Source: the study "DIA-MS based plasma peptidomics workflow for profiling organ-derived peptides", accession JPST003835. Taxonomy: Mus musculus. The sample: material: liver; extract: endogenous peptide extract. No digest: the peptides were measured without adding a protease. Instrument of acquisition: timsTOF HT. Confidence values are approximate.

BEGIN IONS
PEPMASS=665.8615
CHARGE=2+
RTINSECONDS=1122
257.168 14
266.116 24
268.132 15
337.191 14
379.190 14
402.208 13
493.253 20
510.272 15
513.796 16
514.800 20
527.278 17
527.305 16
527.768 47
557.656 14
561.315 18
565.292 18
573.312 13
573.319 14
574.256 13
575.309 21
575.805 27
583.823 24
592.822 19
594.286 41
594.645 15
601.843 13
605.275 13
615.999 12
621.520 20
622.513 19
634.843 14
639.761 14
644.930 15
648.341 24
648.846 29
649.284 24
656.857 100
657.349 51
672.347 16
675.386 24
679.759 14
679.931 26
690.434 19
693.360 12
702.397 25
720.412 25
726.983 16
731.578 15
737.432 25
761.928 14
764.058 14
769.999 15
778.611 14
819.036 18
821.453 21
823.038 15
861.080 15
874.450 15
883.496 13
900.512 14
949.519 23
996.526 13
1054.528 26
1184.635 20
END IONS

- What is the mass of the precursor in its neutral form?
  First m/z − 1.00728, then × 2: 1329.708 Da.

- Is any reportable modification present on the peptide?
  No, none.

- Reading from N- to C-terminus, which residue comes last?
  Glutamine (Q)

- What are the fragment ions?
  656.857 = precursor-18^2 | 657.349 = precursor-17^2 | 527.768 = b10-17^2 | 594.286 = y5 | 1054.528 = b10-17 | 720.412 = b7-17 | 737.432 = b7 | 583.823 = b11-18^2 | 266.116 = b3-17 | 949.519 = y8 | 821.453 = y7 | 1184.635 = b11 | 592.822 = b11^2 | 527.278 = b10-18^2 | 510.272 = b5 | 573.319 = y10^2 | 996.526 = b9-18 | 693.360 = y6

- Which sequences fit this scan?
  QGPVQKVYNGLQ, probability 0.99

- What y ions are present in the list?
  y5, y6, y7, y8 and y10.

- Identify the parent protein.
  DnaJ homolog subfamily B member 11 (Dnajb11, Q99KV1), residues 345 to 356.

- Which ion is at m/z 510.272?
  m/z 510.272 is b5: the first 5 residues (QGPVQ), charge 1+.